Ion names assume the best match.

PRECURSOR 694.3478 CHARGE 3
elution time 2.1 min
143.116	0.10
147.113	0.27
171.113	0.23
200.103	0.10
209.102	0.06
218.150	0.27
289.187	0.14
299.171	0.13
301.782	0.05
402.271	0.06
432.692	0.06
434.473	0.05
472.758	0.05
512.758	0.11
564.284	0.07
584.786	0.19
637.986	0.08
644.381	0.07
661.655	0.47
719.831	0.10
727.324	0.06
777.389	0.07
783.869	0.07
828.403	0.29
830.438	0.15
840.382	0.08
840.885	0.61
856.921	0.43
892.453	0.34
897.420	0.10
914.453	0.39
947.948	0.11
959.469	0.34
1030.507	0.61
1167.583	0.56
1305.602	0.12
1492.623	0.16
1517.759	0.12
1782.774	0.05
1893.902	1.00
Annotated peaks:
| m/z | ion |
|---|---|
| 147.113 | y1 +K |
| 218.150 | y2 +A |
| 289.187 | y3 +A |
| 402.271 | y4 +L |
| 644.381 | y6 +QN |
| 830.438 | y8 +AD |
| 959.469 | y9 +E |
| 1030.507 | y10 +A |
| 1167.583 | y11 +H |
| 1517.759 | y15 |
| 171.113 | b2 +VA |
| 299.171 | b3 +Q |
| 564.284 | b6 +AGH |
| 777.389 | b9 +AAA |
| 914.453 | b10 +H |
| 840.382 | b17++ |
| 1893.902 | y19-NH3 |
| 897.420 | b10-NH3 |
| 1305.602 | b14-NH3 |
| 143.116 | a2 |
| 200.103 | internal-AQ |
| 209.102 | internal-HA |
Suggested sequence: VAQAGHAAAHHAEADQNLAAK
Confidence: high
Calculated mass: 2080.0198 Da; Explained intensity: 61%; Backbone bonds with an ion: 13 of 20; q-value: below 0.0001; Measured neutral mass: 2080.022 Da

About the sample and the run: Organism(s): Sordaria macrospora. Sample details: strain: R19027 (wild type); genotype: wild type; genome: PRJNA391581; material: mycelium; time: 7 days; medium: BMM liquid medium; method: trypsin digestion, pH 8. Proteins were proteolysed with trypsin.